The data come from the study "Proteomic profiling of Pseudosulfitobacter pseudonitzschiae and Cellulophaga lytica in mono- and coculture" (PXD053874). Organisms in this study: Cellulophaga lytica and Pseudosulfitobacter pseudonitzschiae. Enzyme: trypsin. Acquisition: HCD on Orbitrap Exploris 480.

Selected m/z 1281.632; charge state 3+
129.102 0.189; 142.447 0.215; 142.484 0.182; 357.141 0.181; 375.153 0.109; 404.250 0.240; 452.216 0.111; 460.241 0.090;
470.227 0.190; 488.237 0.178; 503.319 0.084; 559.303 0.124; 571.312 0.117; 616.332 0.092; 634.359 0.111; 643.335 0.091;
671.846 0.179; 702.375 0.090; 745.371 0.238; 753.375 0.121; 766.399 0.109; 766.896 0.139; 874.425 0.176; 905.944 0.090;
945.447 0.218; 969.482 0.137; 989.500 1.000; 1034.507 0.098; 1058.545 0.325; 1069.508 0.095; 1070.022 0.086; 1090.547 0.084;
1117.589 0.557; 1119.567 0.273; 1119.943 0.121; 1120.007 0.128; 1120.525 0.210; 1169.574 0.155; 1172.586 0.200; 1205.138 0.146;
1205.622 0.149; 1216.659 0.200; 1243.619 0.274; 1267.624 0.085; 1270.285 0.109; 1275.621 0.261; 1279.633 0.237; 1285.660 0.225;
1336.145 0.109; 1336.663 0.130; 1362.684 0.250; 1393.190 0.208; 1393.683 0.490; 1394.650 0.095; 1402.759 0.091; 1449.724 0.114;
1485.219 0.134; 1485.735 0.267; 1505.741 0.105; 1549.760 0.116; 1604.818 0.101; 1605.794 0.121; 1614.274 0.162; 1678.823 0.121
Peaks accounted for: 129.102 [y1-H2O]; 357.141 [b4-H2O]; 375.153 [b4]; 404.250 [y4]; 460.241 [a5]; 470.227 [b5-H2O]; 488.237 [b5]; 503.319 [y5]; 559.303 [y10++]; 616.332 [b6]; 634.359 [y6]; 643.335 [b12++]; 671.846 [b13++]; 745.371 [b7]; 753.375 [b14++]; 766.399 [y13++]; 766.896 [y13++ 13C]; 874.425 [b8]; 945.447 [b9]; 969.482 [y16++]; 989.500 [y9]; 1058.545 [b10]; 1069.508 [y18++]; 1117.589 [y10]; 1169.574 [y20++]; 1172.586 [b11]; 1216.659 [y11]; 1275.621 [precursor-H2O+++]; 1279.633 [y22++]; 1285.660 [b12]; 1336.145 [y23++]; 1393.190 [y24++]; 1393.683 [y24++ 13C]; 1402.759 [y12]; 1449.724 [y25++]; 1485.219 [y26++]; 1505.741 [b14]; 1549.760 [y27++]; 1604.818 [b15]; 1605.794 [y28-NH3++]; 1614.274 [y28++]
Proposed sequence: N[Deamidated]GTTLKEEAINLGYVTAEQYDEWVKPEEMVGSLK
Est. probability: 98%
Next best: -
Modified residues: deamidation on N1
Intensity explained: 70%
Cleavages seen: 22 of 33
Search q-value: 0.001
Protein match: Fumarate hydratase class II (fumC, F0RAG1)
Neutral mass: 3841.874 Da
Residues the ladder does not order: N1-T4, A17-E18, Q19-D21, P26-E28, G31-K34